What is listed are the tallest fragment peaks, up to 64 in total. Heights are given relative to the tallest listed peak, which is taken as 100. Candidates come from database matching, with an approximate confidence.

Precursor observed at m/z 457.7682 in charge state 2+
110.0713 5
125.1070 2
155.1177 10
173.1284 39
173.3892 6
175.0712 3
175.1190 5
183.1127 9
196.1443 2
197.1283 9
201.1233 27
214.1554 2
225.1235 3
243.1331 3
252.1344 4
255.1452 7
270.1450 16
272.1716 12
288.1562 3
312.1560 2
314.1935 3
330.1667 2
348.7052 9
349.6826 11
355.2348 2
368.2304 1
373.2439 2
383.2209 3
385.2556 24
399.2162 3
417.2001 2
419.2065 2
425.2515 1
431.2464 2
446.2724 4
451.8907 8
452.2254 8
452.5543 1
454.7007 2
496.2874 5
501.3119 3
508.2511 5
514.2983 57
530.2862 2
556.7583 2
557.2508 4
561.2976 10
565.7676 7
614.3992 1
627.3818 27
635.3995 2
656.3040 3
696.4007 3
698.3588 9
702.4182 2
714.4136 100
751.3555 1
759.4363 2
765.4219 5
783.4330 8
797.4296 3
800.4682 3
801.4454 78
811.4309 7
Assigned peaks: y(1) 175.1190, y(2) 272.1716, y(3) 385.2556, y(4) 514.2983, y(5) 627.3818, y(5)(2+) 314.1935, y(6) 714.4136, y(7) 801.4454, b(2) 201.1233, b(3) 288.1562, b(5) 530.2862, y(2)-NH3 255.1452, y(3)-NH3 368.2304, y(4)-H2O 496.2874, y(6)-H2O 696.4007, y(6)-H2O(2+) 348.7052, y(7)-H2O 783.4330, b(2)-H2O 183.1127, b(3)-H2O 270.1450, a(2) 173.1284, int. SS 175.0712, int. LE-H2O 225.1235, int. LE 243.1331, int. SLE-H2O 312.1560, int. SLE 330.1667, int. SSLE 417.2001
Putative peptide: LSSLELPR
Assignment confidence: near certain, 99%
Elemental formula: C40H71N11O13; Precursor error: -1.6 ppm; Intensity explained: 74%; Bonds covered: 7 of 7; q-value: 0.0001; Taxon: Ferrimicrobium acidiphilum; Observed mass: 913.522 Da

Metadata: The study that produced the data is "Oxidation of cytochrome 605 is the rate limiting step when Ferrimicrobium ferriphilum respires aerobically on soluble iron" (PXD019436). Sampled organism(s): Ferrimicrobium acidiphilum DSM 19497. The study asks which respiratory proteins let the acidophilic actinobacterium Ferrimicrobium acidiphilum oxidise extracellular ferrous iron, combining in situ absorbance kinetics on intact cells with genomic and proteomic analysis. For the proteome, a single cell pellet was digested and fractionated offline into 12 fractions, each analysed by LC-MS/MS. Experimental condition: run type: fraction series; strain: DSM 19497; material: cells; fraction: basic reverse phase fraction 09. The protease here was trypsin. Fragment spectra were generated by HCD and measured on Orbitrap Fusion.